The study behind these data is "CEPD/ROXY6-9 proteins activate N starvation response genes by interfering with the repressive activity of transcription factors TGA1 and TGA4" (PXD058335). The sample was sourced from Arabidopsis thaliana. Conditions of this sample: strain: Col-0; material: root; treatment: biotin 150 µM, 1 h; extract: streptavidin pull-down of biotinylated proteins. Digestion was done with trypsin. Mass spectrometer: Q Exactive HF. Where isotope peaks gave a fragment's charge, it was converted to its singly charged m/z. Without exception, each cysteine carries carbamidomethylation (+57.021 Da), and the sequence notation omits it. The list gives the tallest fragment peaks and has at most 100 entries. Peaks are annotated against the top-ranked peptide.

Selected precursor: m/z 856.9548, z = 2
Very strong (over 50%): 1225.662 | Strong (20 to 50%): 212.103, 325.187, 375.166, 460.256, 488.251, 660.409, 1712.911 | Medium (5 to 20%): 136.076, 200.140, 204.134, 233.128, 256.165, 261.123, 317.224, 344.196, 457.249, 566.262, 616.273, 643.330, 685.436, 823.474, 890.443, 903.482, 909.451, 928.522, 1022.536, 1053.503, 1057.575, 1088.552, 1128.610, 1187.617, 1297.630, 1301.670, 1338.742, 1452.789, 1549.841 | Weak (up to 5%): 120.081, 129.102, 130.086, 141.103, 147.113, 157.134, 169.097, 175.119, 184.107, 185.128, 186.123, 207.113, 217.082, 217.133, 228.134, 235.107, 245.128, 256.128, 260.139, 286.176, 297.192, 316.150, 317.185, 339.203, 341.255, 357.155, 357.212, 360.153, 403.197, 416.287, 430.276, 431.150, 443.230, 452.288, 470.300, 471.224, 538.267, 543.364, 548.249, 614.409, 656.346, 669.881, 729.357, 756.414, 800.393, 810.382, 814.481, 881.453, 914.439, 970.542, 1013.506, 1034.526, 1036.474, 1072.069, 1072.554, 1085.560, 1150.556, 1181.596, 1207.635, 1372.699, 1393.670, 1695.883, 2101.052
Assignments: 147.11 is y1 +K, 204.13 is y2 +G, 416.29 is y4 +VL, 660.41 is y6 +PF, 823.47 is y7 +Y, 970.54 is y8 +F, 1057.58 is y9 +S, 1128.61 is y10 +A, 1225.66 is y11 +P, 1338.74 is y12 +L, 669.88 is y12²⁺, 1452.79 is y13 +N, 1549.84 is y14 +P, 261.12 is b2 +YP, 375.17 is b3 +N, 488.25 is b4 +L, 656.35 is b6 +PA, 890.44 is b8 +SF, 1053.50 is b9 +Y, 1150.56 is b10 +P, 1297.63 is b11 +F, 129.10 is y1-H2O, 130.09 is y1-NH3, 186.12 is y2-H2O, 357.16 is b3-H2O, 471.22 is b4-NH3, 1036.47 is b9-NH3, 233.13 is a2, 460.26 is a4, 1712.91 is parent, 141.10 is internal-PA-CO, 169.10 is internal-PA, 184.11 is internal-PN-CO, 200.14 is internal-NL-CO, 207.11 is internal-SF-CO, 212.10 is internal-PN, 217.13 is internal-PF-CO, 228.13 is internal-NL, 235.11 is internal-SF, 245.13 is internal-PF, 256.13 is internal-PAS, 325.19 is internal-PNL, 344.20 is internal-PFV, 403.20 is internal-PASF, 566.26 is internal-PASFY, 120.08 is immonium F, 136.08 is immonium Y
Candidates, best first:
1) YPNLPASFYPFVLGK (confident)
Mods: none
Precursor error: -1.4 ppm
Matched intensity: 70%
Bond coverage: 13 of 14
Measured neutral mass: 1711.895 Da